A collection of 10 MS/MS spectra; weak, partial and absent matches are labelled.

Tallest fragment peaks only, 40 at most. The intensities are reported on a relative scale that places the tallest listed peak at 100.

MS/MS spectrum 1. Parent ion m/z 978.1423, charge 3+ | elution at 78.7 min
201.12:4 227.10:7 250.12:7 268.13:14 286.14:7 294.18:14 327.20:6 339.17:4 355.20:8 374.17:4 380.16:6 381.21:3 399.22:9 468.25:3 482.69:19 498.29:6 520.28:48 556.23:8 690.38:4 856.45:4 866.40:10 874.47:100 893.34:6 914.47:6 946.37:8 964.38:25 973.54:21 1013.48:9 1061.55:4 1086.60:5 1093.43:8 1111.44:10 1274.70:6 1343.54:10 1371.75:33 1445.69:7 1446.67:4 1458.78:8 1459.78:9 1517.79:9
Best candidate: TPAS[Phospho]PSSANAFYSLSPSTLVPSGLPEFK [0.50]; alternatively T[Phospho]PASPSSANAFYSLSPSTLVPSGLPEFK [0.15]; alternatively TPASPSS[Phospho]ANAFYSLSPSTLVPSGLPEFK [0.10]; alternatively TPASPS[Phospho]SANAFYSLSPSTLVPSGLPEFK [0.10]
Localization is not certain.
Taxon: Homo sapiens; Neutral mass: 2931.405 Da
Matched peaks for the first candidate:
* 201.12 = int(SL)
* 227.10 = int(PE)
* 268.13 = int(PST-18)
* 286.14 = int(PST)
* 294.18 = y2
* 339.17 = b4-98
* 355.20 = int(PSGL)
* 374.17 = int(PEF)
* 399.22 = int(PSTL)
* 498.29 = int(PSTLV)
* 520.28 = y4
* 690.38 = y6
* 856.45 = y8-18
* 866.40 = b10-98
* 874.47 = y8
* 893.34 = b9
* 946.37 = b10-18
* 964.38 = b10
* 973.54 = y9
* 1013.48 = b11-98
* 1093.43 = b11-18
* 1111.44 = b11
* 1274.70 = y12
* 1343.54 = b13-18
* 1371.75 = y13
* 1458.78 = y14
* 1459.78 = y14 13C

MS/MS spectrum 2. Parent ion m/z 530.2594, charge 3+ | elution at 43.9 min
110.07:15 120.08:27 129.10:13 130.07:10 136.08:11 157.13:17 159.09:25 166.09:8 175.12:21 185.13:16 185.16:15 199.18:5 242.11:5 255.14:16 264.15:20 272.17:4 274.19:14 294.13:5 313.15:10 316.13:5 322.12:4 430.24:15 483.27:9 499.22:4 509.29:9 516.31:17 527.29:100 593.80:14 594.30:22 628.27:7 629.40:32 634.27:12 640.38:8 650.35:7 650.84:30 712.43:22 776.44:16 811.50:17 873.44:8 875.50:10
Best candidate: FC[Propionamide]PSGAWELPGTPR [0.75]
Neutral mass: 1587.756 Da
Matched peaks:
* 120.08 = Imm-F
* 159.09 = Imm-W
* 175.12 = y1
* 242.11 = int(PSG)
* 255.14 = y2-17
* 264.15 = y5(2+)
* 272.17 = y2
* 294.13 = a2
* 313.15 = int(PSGA)
* 316.13 = int(WE)
* 322.12 = b2
* 430.24 = y4
* 509.29 = y5-18
* 527.29 = y5
* 628.27 = int(PSGAWE)
* 634.27 = b6
* 640.38 = y6

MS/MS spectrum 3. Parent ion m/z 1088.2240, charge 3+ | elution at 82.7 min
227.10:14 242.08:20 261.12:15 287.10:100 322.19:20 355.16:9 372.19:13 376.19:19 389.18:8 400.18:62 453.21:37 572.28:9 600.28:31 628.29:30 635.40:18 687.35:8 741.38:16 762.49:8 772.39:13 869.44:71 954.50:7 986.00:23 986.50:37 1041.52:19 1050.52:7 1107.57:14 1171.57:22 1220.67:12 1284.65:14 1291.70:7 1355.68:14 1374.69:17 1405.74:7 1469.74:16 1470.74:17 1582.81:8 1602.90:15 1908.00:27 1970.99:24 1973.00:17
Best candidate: [Carbamidomethyl]-DNIIDLFLYQPQYLNAIQTM[Oxidation]C[Carbamidomethyl]PHILR [0.35]; alternatively D[Carbamidomethyl]NIIDLFLYQPQYLNAIQTM[Oxidation]C[Carbamidomethyl]PHILR [0.05]
Localization is not certain.
Neutral mass: 3261.650 Da
Matched peaks for the first candidate:
* 287.10 = b2
* 372.19 = a3
* 376.19 = int(DLF)
* 389.18 = int(YQP)
* 400.18 = b3
* 628.29 = b5
* 635.40 = y5
* 687.35 = int(PQYLNA)
* 741.38 = b6
* 986.00 = y16(2+)
* 986.50 = y16(2+) 13C
* 1041.52 = y17-17(2+)
* 1107.57 = y9-64
* 1171.57 = y9
* 1284.65 = y10
* 1291.70 = y11-64
* 1355.68 = y11
* 1405.74 = y12-64
* 1469.74 = y12
* 1470.74 = y12 13C
* 1582.81 = y13
* 1970.99 = y16

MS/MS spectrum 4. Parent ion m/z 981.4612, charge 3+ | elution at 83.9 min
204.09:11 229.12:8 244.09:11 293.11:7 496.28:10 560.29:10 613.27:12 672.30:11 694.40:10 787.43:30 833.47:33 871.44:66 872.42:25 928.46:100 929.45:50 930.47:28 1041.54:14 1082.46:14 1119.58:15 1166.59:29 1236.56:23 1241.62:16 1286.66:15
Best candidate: EYM[Oxidation]QC[Carbamidomethyl]VTAVDGEWLAELGPMFYSVK isolated at M+3 [0.45]; alternatively EYMQC[Carbamidomethyl]VTAVDGEW[Oxidation]LAELGPMFYSVK isolated at M+3 [0.45]
Localization is not certain.
Taxon: Homo sapiens; Neutral mass: 2941.362 Da (M+3 peak)
Matched peaks for the first candidate:
* 293.11 = b2
* 496.28 = y4
* 871.44 = y7
* 928.46 = y8
* 1041.54 = y9
* 1241.62 = y11

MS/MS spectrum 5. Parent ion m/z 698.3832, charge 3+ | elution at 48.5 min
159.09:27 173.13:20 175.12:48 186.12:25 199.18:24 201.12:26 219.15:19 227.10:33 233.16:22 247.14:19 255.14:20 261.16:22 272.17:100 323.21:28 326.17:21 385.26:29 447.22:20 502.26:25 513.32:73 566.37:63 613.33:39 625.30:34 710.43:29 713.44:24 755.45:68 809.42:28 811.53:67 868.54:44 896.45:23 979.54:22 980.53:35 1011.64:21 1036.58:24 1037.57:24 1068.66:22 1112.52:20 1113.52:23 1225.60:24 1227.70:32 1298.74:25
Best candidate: KYDAFLASESLIK[Glutaryl]QIPR [0.90]
Precursor mass error: +3.5 ppm; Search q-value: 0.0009; Taxon: Homo sapiens; Neutral mass: 2092.128 Da
Matched peaks:
* 173.13 = int(SL-28)
* 175.12 = y1
* 201.12 = int(SL)
* 233.16 = int(FL-28)
* 255.14 = y2-17
* 261.16 = int(FL)
* 272.17 = y2
* 385.26 = y3
* 447.22 = int(DAFL)
* 513.32 = y4
* 625.30 = b5
* 755.45 = y5
* 809.42 = b7
* 868.54 = y6
* 896.45 = b8
* 1068.66 = y8
* 1112.52 = b10
* 1113.52 = b10 13C
* 1225.60 = b11

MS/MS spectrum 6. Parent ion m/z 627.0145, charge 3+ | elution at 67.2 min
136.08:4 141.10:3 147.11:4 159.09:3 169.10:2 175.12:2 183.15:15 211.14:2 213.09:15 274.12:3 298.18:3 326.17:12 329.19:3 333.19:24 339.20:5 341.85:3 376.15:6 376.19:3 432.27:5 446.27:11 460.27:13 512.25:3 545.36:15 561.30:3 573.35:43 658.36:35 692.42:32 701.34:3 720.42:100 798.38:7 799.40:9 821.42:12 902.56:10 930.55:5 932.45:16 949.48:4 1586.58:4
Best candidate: [Carbamidomethyl]-RFVIFPIQYPDIWK [0.70]
Neutral mass: 1878.022 Da
Matched peaks:
* 136.08 = Imm-Y
* 147.11 = y1
* 159.09 = Imm-W
* 183.15 = int(PI-28)
* 211.14 = int(PI)
* 213.09 = int(PD)
* 326.17 = int(PDI)
* 333.19 = y2
* 339.20 = int(PIQ)
* 376.15 = int(YPD)
* 432.27 = a3
* 446.27 = y3
* 460.27 = b3
* 512.25 = int(PDIW)
* 545.36 = a4
* 561.30 = y4
* 573.35 = b4
* 658.36 = y5
* 692.42 = a5
* 720.42 = b5
* 821.42 = y6
* 902.56 = a7
* 930.55 = b7
* 932.45 = y7-17
* 949.48 = y7

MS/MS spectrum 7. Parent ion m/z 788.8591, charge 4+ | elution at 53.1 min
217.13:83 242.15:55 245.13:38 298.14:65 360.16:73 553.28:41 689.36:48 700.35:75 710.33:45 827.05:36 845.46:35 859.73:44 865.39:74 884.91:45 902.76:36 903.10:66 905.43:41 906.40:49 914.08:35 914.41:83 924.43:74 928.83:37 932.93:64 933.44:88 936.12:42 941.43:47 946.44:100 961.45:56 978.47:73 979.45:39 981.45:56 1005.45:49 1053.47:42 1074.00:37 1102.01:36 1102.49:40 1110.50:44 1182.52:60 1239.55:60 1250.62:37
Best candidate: DSLPFDFQGHSGPPFANVEEH[Carbamidomethyl]SFSYGAR [0.15]; alternatively DSLPFDFQGHSGPPFANVEE[Carbamidomethyl]HSFSYGAR [0.05]; alternatively DSLPFDFQGHSGPPFANVE[Carbamidomethyl]EHSFSYGAR [0.05]
Localization is not certain.
Neutral mass: 3151.407 Da
Matched peaks for the first candidate:
* 298.14 = b3-18
* 360.16 = int(PFD)
* 553.28 = y5
* 700.35 = y6
* 914.08 = y24(3+)
* 914.41 = y24(3+) 13C
* 924.43 = y16-17(2+)
* 932.93 = y16(2+)
* 933.44 = y16(2+) 13C
* 946.44 = y25(3+)
* 961.45 = y17(2+)
* 1102.01 = y20(2+)
* 1110.50 = y9
* 1239.55 = y10

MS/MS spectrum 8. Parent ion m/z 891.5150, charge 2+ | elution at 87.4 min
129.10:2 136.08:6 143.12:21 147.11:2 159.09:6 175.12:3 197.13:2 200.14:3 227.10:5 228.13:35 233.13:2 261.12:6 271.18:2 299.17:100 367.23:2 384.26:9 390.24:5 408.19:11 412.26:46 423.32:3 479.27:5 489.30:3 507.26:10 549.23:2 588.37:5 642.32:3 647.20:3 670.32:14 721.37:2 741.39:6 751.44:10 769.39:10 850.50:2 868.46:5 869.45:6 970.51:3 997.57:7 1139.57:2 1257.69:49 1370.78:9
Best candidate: [Carbamidomethyl]-IGALLPYFVYVVSGVK [0.75]
Neutral mass: 1781.015 Da
Matched peaks:
* 129.10 = y1-18
* 136.08 = Imm-Y
* 143.12 = a1
* 147.11 = y1
* 200.14 = a2
* 228.13 = b2
* 233.13 = int(PY-28)
* 261.12 = int(PY)
* 271.18 = a3
* 299.17 = b3
* 384.26 = a4
* 390.24 = y4
* 408.19 = int(PYF)
* 412.26 = b4
* 489.30 = y5
* 507.26 = int(PYFV)
* 588.37 = y6
* 670.32 = int(PYFVY)
* 751.44 = y7
* 769.39 = int(PYFVYV)
* 850.50 = y8
* 997.57 = y9
* 1257.69 = y11
* 1370.78 = y12

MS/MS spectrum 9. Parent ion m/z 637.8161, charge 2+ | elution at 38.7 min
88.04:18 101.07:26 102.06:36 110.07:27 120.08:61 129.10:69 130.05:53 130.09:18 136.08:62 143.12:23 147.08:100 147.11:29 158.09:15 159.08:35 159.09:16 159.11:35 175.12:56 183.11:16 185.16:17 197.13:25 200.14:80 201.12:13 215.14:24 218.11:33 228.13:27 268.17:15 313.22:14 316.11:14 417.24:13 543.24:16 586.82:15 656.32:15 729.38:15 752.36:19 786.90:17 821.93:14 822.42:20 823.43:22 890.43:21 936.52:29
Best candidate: NLEE[Carbamidomethyl]LNISSAQ [0.35]; alternatively NLE[Carbamidomethyl]ELNISSAQ [0.35]; alternatively [Carbamidomethyl]-NLEELNISSAQ [0.05]
Localization is not certain.
Neutral mass: 1273.618 Da
Matched peaks for the first candidate:
* 101.07 = Imm-Q
* 102.06 = Imm-E
* 130.05 = y1-17
* 147.08 = y1
* 200.14 = a2
* 218.11 = y2
* 228.13 = b2
* 543.24 = b4
* 656.32 = b5
* 752.36 = b6-18

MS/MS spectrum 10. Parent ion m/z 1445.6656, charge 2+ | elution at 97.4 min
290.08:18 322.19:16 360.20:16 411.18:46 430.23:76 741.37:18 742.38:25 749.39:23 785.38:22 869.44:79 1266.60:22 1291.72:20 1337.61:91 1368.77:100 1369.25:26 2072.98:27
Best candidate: EC[Carbamidomethyl]ESVLVNDFFLVAC[Carbamidomethyl]LEDFIENAR isolated at M+1 [0.55]; alternatively EC[Carbamidomethyl]ESVLVN[Deamidated]DFFLVAC[Carbamidomethyl]LEDFIENAR [0.35]
The 1 Da shift has two readings: isotope or deamidation.
Taxon: Homo sapiens; Neutral mass: 2889.317 Da (M+1 peak)
Matched peaks for the first candidate:
* 290.08 = b2
* 360.20 = y3
* 749.39 = y6
* 1266.60 = y10
* 1337.61 = y11
* 2072.98 = y17

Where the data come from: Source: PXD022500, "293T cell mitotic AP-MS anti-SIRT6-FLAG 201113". Species: Homo sapiens. Paclitaxel-arrested 293T cells lysed, anti-FLAG immunoprecipitation, SDS-PAGE, in-gel tryptic digestion; nano-LC C18 120 min gradient, Q Exactive HF-X DDA, ion trap CID MS/MS; Sequest HT/Proteome Discoverer and SAINT scoring. The sample: strain: HEK293T; material: cells; treatment: paclitaxel (mitotic arrest); time: mitosis; medium: DMEM with 10% fetal bovine serum; extract: anti-FLAG immunoprecipitation, in-gel digest. Protein digestion was performed with trypsin. The technique used to fragment the peptides was HCD.